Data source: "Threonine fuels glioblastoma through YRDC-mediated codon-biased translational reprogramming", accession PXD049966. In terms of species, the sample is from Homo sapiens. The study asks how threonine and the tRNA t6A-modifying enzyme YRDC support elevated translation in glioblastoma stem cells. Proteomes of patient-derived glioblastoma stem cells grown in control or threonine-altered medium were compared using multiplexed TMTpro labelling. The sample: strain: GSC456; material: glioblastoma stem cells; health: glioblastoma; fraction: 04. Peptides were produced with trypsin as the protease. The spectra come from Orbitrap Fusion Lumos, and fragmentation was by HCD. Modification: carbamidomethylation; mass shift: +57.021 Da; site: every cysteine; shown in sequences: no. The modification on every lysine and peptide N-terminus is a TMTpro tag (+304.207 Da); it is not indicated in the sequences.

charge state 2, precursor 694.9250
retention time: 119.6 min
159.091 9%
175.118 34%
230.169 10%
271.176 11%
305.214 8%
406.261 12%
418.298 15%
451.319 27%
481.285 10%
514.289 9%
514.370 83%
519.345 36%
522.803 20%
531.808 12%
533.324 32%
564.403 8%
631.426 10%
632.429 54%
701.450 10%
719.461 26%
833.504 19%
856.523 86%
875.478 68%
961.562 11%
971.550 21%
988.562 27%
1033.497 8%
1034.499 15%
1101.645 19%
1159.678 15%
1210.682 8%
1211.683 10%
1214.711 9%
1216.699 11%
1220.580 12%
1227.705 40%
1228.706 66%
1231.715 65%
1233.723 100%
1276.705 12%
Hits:
  LDGGLDLLLR	99%
Mods: only the fixed ones; Formula: C56[13C]7H110N14[15N]2O18; Monoisotopic mass: 1387.8360 Da; Precursor error: -0.4 ppm; Protein match: NAD(+) hydrolase SARM1 (SARM1, Q6SZW1); Location: 122-131; Species: Homo sapiens; Measured neutral mass: 1387.835 Da; Order not shown by the fragments: G3-D6
Assignments:
- y1, 175.118
- y2-NH3, 271.176
- whole tag, 305.214
- b1, 418.298
- y4, 514.370
- b2, 533.324
- y8, 856.523
- b6, 875.478
- y9, 971.550
- b7, 988.562
- b8, 1101.645